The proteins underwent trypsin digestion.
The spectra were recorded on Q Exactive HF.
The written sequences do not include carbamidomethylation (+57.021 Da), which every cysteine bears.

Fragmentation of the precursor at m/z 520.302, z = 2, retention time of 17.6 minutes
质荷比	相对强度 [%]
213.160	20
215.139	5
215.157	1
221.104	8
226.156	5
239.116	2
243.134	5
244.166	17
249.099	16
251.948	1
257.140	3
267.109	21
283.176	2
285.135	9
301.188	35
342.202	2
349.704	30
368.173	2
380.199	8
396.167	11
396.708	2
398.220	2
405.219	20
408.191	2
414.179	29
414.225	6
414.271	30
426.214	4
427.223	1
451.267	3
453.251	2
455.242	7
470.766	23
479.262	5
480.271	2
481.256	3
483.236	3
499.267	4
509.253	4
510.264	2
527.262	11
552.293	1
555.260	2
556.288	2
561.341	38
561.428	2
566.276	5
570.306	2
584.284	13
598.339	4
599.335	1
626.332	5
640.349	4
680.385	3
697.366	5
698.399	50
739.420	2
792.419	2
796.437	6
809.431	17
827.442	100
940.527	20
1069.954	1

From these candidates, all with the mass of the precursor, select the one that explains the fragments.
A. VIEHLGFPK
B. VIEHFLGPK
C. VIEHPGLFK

Answer: B (VIEHFLGPK). Matched b and y ions per candidate: 12 for A, 16 for B and 10 for C.

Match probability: 0.99
Ions assigned: 213.16 is b(2) | 215.14 is int IE-CO | 226.16 is y(2)-H2O | 239.12 is int EH-CO | 243.13 is int IE | 244.17 is y(2) | 249.10 is int EH-H2O | 257.14 is int HF-CO | 267.11 is int EH | 283.18 is y(3)-H2O | 285.14 is int HF | 301.19 is y(3) | 342.20 is b(3) | 349.70 is y(6)++ | 396.17 is int EHF-H2O | 398.22 is int HFL | 405.22 is y(7)-H2O++ | 414.18 is int EHF | 414.23 is y(7)++ | 414.27 is y(4) | 451.27 is a(4) | 455.24 is int HFLG | 470.77 is y(8)++ | 479.26 is b(4) | 527.26 is int IEHF | 561.34 is y(5) | 598.34 is a(5) | 626.33 is b(5) | 698.40 is y(6) | 739.42 is b(6) | 796.44 is b(7) | 809.43 is y(7)-H2O | 827.44 is y(7) | 940.53 is y(8)